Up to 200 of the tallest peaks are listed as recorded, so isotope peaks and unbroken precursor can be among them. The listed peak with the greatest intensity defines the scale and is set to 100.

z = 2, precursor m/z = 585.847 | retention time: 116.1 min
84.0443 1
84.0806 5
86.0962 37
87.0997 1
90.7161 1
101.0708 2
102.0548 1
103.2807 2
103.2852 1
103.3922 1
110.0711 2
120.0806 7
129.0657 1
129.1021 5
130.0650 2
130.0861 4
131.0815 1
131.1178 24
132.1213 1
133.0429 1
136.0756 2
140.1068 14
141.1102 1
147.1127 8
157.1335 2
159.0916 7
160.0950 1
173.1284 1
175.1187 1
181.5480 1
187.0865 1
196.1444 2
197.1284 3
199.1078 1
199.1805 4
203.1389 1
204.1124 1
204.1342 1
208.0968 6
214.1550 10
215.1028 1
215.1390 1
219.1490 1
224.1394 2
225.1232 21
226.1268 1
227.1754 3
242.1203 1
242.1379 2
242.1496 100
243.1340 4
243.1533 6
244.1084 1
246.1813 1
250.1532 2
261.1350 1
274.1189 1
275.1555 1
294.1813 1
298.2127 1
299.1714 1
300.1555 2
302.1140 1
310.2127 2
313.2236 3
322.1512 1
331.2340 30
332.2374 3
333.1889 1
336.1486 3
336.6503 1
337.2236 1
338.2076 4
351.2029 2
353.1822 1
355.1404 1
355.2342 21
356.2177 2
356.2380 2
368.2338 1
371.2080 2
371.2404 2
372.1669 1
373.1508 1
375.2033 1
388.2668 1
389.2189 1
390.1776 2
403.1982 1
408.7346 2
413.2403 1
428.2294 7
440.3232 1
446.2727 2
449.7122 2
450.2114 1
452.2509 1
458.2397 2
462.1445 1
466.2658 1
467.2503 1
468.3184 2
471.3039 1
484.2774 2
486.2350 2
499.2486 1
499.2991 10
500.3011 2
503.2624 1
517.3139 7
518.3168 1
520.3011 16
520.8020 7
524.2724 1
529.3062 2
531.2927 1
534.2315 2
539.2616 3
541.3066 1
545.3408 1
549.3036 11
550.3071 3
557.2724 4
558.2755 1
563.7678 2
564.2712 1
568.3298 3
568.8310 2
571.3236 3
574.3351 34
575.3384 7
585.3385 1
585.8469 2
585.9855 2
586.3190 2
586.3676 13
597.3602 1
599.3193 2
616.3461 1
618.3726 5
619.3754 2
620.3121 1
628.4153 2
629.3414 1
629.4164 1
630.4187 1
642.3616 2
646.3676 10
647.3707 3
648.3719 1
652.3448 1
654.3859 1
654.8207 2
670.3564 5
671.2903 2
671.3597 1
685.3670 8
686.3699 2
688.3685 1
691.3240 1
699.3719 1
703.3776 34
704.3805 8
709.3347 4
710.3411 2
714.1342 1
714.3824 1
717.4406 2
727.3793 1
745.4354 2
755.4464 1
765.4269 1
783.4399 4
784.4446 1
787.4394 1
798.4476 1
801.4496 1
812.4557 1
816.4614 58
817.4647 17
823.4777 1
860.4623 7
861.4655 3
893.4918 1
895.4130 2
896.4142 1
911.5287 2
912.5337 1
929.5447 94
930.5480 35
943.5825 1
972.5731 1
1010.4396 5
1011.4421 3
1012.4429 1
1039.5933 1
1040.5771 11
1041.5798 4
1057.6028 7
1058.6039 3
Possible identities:
- IQILEGWK(+56.03)K (confidence 0.90)
Modifications: propionylation on K8
Chemical formula: C56H91N13O14
Matched intensity: 72%
Cleavages seen: 8 of 8
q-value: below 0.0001
From protein: NAD(P)H dehydrogenase [quinone] 1 (NQO1, P15559)
Precursor neutral mass: 1169.679 Da
Residues the ladder does not order: none
Peak labels: 84.0443: Imm-E-H2O; 84.0806: Imm-K-NH3; 86.0962: Imm-L/I; 87.0997: Imm-L/I M+1; 101.0708: Imm-Q; 102.0548: Imm-E; 129.1021: y1-H2O; 130.0861: y1-NH3; 147.1127: y1; 159.0916: Imm-W; 160.0950: Imm-W M+1; 199.1805: internal IL-CO; 214.1550: a2; 215.1390: internal LE-CO; 224.1394: b2-H2O; 225.1232: b2-NH3; 226.1268: b2-NH3 M+1; 227.1754: internal IL; 242.1496: b2; 243.1340: internal LE; 243.1533: b2 M+1; 244.1084: internal GW; 300.1555: internal LEG; 313.2236: y2-H2O; 331.2340: y2; 332.2374: y2 M+1; 337.2236: b3-H2O; 338.2076: b3-NH3; 355.1404: internal EGW-H2O; 355.2342: b3; 356.2177: internal ILE; 356.2380: b3 M+1; 371.2080: internal WK(+56.03); 373.1508: internal EGW; 408.7346: y6++; 413.2403: internal ILEG; 428.2294: internal GWK(+56.03); 440.3232: a4; 468.3184: b4; 484.2774: internal QILE; 486.2350: internal LEGW; 499.2991: y3-H2O; 500.3011: y3-H2O M+1; 517.3139: y3; 518.3168: y3 M+1; 520.3011: y8-H2O++; 520.8020: y8-H2O++ M+1; 529.3062: y8++; 557.2724: internal EGWK(+56.03); 558.2755: internal EGWK(+56.03) M+1; 574.3351: y4; 575.3384: y4 M+1; 585.8469: precursor++; 597.3602: b5; 654.3859: b6; 685.3670: y5-H2O; 686.3699: y5-H2O M+1; 703.3776: y5; 704.3805: y5 M+1; 798.4476: y6-H2O; 816.4614: y6; 817.4647: y6 M+1; 911.5287: y7-H2O; 912.5337: y7-H2O M+1; 929.5447: y7; 930.5480: y7 M+1; 1039.5933: y8-H2O; 1040.5771: y8-NH3; 1041.5798: y8-NH3 M+1; 1057.6028: y8; 1058.6039: y8 M+1

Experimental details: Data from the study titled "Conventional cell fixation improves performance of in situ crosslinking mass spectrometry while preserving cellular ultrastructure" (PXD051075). Species listed for the study: Escherichia coli and Homo sapiens. Sample details: strain: A549; material: cells; treatment: 4% formaldehyde fixation; dose: 1 mM labeling reagent; time: 30 min labeling; medium: Ham's F-12K with 10% FBS. Digestion enzyme: trypsin. Recorded with HCD fragmentation (instrument: Orbitrap Eclipse).